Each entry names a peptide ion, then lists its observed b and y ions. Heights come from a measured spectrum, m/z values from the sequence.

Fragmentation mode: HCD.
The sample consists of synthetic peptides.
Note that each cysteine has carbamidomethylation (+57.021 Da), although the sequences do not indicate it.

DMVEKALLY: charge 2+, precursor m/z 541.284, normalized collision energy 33
BEGIN PEAKS
1. m/z: 182.0812 | h: 999 | ion: y1
2. m/z: 247.0747 | h: 589 | ion: b2
3. m/z: 295.1652 | h: 230 | ion: y2
4. m/z: 346.1431 | h: 140 | ion: b3
5. m/z: 475.1857 | h: 100 | ion: b4
6. m/z: 603.2807 | h: 110 | ion: b5
7. m/z: 607.3813 | h: 140 | ion: y5
8. m/z: 674.3178 | h: 390 | ion: b6
9. m/z: 736.4240 | h: 280 | ion: y6
10. m/z: 787.4019 | h: 490 | ion: b7
11. m/z: 835.4924 | h: 280 | ion: y7
12. m/z: 900.4859 | h: 90 | ion: b8
END PEAKS

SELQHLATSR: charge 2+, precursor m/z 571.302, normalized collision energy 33
BEGIN PEAKS
1. m/z: 175.1190 | h: 100 | ion: y1
2. m/z: 217.0819 | h: 669 | ion: b2
3. m/z: 262.1510 | h: 70 | ion: y2
4. m/z: 330.1660 | h: 190 | ion: b3
5. m/z: 342.6930 | h: 410 | ion: y6(2+)
6. m/z: 363.1987 | h: 160 | ion: y3
7. m/z: 406.7223 | h: 70 | ion: y7(2+)
8. m/z: 434.2358 | h: 539 | ion: y4
9. m/z: 458.2245 | h: 70 | ion: b4
10. m/z: 463.2643 | h: 380 | ion: y8(2+)
11. m/z: 527.7856 | h: 70 | ion: y9(2+)
12. m/z: 547.3198 | h: 659 | ion: y5
13. m/z: 595.2834 | h: 170 | ion: b5
14. m/z: 684.3787 | h: 999 | ion: y6
15. m/z: 708.3675 | h: 110 | ion: b6
16. m/z: 779.4046 | h: 40 | ion: b7
17. m/z: 812.4373 | h: 370 | ion: y7
18. m/z: 880.4523 | h: 10 | ion: b8
19. m/z: 925.5214 | h: 170 | ion: y8
END PEAKS

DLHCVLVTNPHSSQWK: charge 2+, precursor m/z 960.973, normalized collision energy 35
BEGIN PEAKS
1. m/z: 147.1128 | h: 100 | ion: y1
2. m/z: 333.1921 | h: 170 | ion: y2
3. m/z: 366.1772 | h: 999 | ion: b3
4. m/z: 461.2507 | h: 40 | ion: y3
5. m/z: 526.2078 | h: 639 | ion: b4
6. m/z: 548.2827 | h: 180 | ion: y4
7. m/z: 625.2762 | h: 539 | ion: b5
8. m/z: 635.3148 | h: 290 | ion: y5
9. m/z: 738.3604 | h: 360 | ion: b6
10. m/z: 772.3737 | h: 130 | ion: y6
11. m/z: 837.4287 | h: 150 | ion: b7
12. m/z: 846.9174 | h: 90 | ion: y14(2+)
13. m/z: 869.4265 | h: 699 | ion: y7
14. m/z: 938.4764 | h: 70 | ion: b8
15. m/z: 983.4694 | h: 120 | ion: y8
16. m/z: 1084.5171 | h: 320 | ion: y9
17. m/z: 1183.5854 | h: 200 | ion: y10
18. m/z: 1296.6696 | h: 270 | ion: y11
19. m/z: 1395.7379 | h: 90 | ion: y12
END PEAKS

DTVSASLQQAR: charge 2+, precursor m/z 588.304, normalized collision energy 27
BEGIN PEAKS
1. m/z: 175.1190 | h: 40 | ion: y1
2. m/z: 217.0819 | h: 200 | ion: b2
3. m/z: 246.1561 | h: 50 | ion: y2
4. m/z: 316.1503 | h: 80 | ion: b3
5. m/z: 374.2146 | h: 80 | ion: y3
6. m/z: 387.2169 | h: 20 | ion: y7(2+)
7. m/z: 403.1823 | h: 70 | ion: b4
8. m/z: 430.7329 | h: 20 | ion: y8(2+)
9. m/z: 474.2195 | h: 20 | ion: b5
10. m/z: 480.2671 | h: 70 | ion: y9(2+)
11. m/z: 502.2732 | h: 210 | ion: y4
12. m/z: 561.2515 | h: 20 | ion: b6
13. m/z: 615.3573 | h: 160 | ion: y5
14. m/z: 702.3893 | h: 549 | ion: y6
15. m/z: 773.4265 | h: 370 | ion: y7
16. m/z: 860.4584 | h: 999 | ion: y8
17. m/z: 959.5269 | h: 140 | ion: y9
END PEAKS

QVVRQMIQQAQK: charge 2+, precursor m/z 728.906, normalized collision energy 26
BEGIN PEAKS
1. m/z: 147.1128 | h: 669 | ion: y1
2. m/z: 228.1343 | h: 150 | ion: b2
3. m/z: 275.1714 | h: 629 | ion: y2
4. m/z: 346.2085 | h: 579 | ion: y3
5. m/z: 474.2671 | h: 250 | ion: y4
6. m/z: 556.3057 | h: 629 | ion: b9(2+)
7. m/z: 591.8242 | h: 579 | ion: b10(2+)
8. m/z: 602.3256 | h: 230 | ion: y5
9. m/z: 855.4869 | h: 769 | ion: b7
10. m/z: 983.5455 | h: 749 | ion: b8
11. m/z: 1111.6041 | h: 310 | ion: b9
12. m/z: 1182.6412 | h: 999 | ion: b10
13. m/z: 1310.6997 | h: 300 | ion: b11
END PEAKS

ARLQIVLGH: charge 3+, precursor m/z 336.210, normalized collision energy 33
BEGIN PEAKS
1. m/z: 156.0768 | h: 999 | ion: y1
2. m/z: 213.0982 | h: 769 | ion: y2
3. m/z: 228.1455 | h: 240 | ion: b2
4. m/z: 235.1477 | h: 20 | ion: b4(2+)
5. m/z: 326.1823 | h: 330 | ion: y3
6. m/z: 341.2296 | h: 160 | ion: b3
7. m/z: 425.2507 | h: 120 | ion: y4
8. m/z: 469.2881 | h: 719 | ion: b4
9. m/z: 582.3722 | h: 130 | ion: b5
END PEAKS

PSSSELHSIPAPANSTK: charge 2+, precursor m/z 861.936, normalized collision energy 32
BEGIN PEAKS
1. m/z: 147.1128 | h: 50 | ion: y1
2. m/z: 185.0921 | h: 30 | ion: b2
3. m/z: 248.1605 | h: 60 | ion: y2
4. m/z: 272.1241 | h: 30 | ion: b3
5. m/z: 335.1925 | h: 110 | ion: y3
6. m/z: 359.1561 | h: 30 | ion: b4
7. m/z: 449.2354 | h: 80 | ion: y4
8. m/z: 488.1987 | h: 140 | ion: b5
9. m/z: 520.2725 | h: 30 | ion: y5
10. m/z: 561.7988 | h: 40 | ion: y11(2+)
11. m/z: 601.2828 | h: 160 | ion: b6
12. m/z: 617.3253 | h: 519 | ion: y6
13. m/z: 618.3408 | h: 160 | ion: y12(2+)
14. m/z: 688.3624 | h: 50 | ion: y7
15. m/z: 694.8439 | h: 20 | ion: b14(2+)
16. m/z: 726.3781 | h: 20 | ion: y14(2+)
17. m/z: 738.3417 | h: 290 | ion: b7
18. m/z: 769.8941 | h: 50 | ion: y15(2+)
19. m/z: 785.4152 | h: 999 | ion: y8
20. m/z: 788.8837 | h: 20 | ion: b16(2+)
21. m/z: 813.4101 | h: 40 | ion: y16(2+)
22. m/z: 825.3737 | h: 220 | ion: b8
23. m/z: 898.4993 | h: 160 | ion: y9
24. m/z: 938.4578 | h: 300 | ion: b9
25. m/z: 985.5313 | h: 280 | ion: y10
26. m/z: 1035.5105 | h: 20 | ion: b10
27. m/z: 1106.5476 | h: 140 | ion: b11
28. m/z: 1122.5902 | h: 210 | ion: y11
29. m/z: 1235.6743 | h: 60 | ion: y12
30. m/z: 1274.6376 | h: 20 | ion: b13
31. m/z: 1388.6804 | h: 10 | ion: b14
END PEAKS

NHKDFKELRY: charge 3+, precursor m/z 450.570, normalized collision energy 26
BEGIN PEAKS
1. m/z: 182.0812 | h: 40 | ion: y1
2. m/z: 252.1091 | h: 120 | ion: b2
3. m/z: 354.7056 | h: 60 | ion: y5(2+)
4. m/z: 380.2041 | h: 20 | ion: b3
5. m/z: 385.7008 | h: 90 | ion: b6(2+)
6. m/z: 428.2398 | h: 999 | ion: y6(2+)
7. m/z: 450.2221 | h: 190 | ion: b7(2+)
8. m/z: 485.7533 | h: 20 | ion: y7(2+)
9. m/z: 495.2310 | h: 420 | ion: b4
10. m/z: 549.8007 | h: 170 | ion: y8(2+)
11. m/z: 580.3090 | h: 330 | ion: y4
12. m/z: 618.3302 | h: 40 | ion: y9(2+)
13. m/z: 642.2994 | h: 20 | ion: b5
14. m/z: 708.4039 | h: 40 | ion: y5
15. m/z: 970.4993 | h: 10 | ion: y7
END PEAKS

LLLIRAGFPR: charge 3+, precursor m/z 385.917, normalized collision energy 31
BEGIN PEAKS
1. m/z: 175.1190 | h: 130 | ion: y1
2. m/z: 227.1754 | h: 80 | ion: b2
3. m/z: 272.1717 | h: 30 | ion: y2
4. m/z: 352.2036 | h: 20 | ion: y6(2+)
5. m/z: 408.7456 | h: 140 | ion: y7(2+)
6. m/z: 419.2401 | h: 10 | ion: y3
7. m/z: 465.2876 | h: 999 | ion: y8(2+)
8. m/z: 476.2616 | h: 10 | ion: y4
9. m/z: 521.8297 | h: 569 | ion: y9(2+)
10. m/z: 547.2987 | h: 60 | ion: y5
END PEAKS